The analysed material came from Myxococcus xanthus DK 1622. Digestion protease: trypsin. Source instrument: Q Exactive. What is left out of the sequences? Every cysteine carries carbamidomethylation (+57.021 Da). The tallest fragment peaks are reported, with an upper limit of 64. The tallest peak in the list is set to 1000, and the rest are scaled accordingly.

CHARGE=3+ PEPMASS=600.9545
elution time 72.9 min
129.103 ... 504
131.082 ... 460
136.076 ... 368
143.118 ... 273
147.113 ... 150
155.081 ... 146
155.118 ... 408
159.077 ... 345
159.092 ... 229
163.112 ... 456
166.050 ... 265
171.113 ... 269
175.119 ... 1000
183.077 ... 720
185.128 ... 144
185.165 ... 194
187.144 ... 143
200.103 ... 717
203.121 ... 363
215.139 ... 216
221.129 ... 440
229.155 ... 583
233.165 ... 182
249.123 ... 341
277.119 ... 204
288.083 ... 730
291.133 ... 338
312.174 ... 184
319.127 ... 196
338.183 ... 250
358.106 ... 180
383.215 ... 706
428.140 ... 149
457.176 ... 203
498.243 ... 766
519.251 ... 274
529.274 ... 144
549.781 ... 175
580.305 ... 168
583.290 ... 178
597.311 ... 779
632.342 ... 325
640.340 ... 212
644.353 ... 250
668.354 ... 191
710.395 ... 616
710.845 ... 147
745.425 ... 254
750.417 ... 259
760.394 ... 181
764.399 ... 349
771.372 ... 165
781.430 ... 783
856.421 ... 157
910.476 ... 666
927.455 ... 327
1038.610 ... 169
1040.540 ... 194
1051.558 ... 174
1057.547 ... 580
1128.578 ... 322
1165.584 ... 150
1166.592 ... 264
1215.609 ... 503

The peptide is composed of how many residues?
Length: 17 residues.

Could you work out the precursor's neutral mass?
1799.842 Da = 3 × (m/z − 1.00728).

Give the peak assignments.
175.119  y1
312.174  y2
383.215  y3
498.243  y4
597.311  y5
710.395  y6
781.430  y7
910.476  y8
1057.547  y9
529.274  y9++
1128.578  y10
1215.609  y11
200.103  b2
764.399  y7-NH3
183.077  b2-NH3
131.082  internal SA-CO
159.077  internal SA
185.128  internal AL
249.123  internal FE-CO
277.119  internal FE
288.083  internal DGD

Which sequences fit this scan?
AQDGDVSAFEALVDAHR (confidence 99%)
Likely interfering peptide: VALVEGGHIAEFYLER (3+), giving b2 171.113, y4 580.305, y6 856.421, y7 927.455, y8 1040.540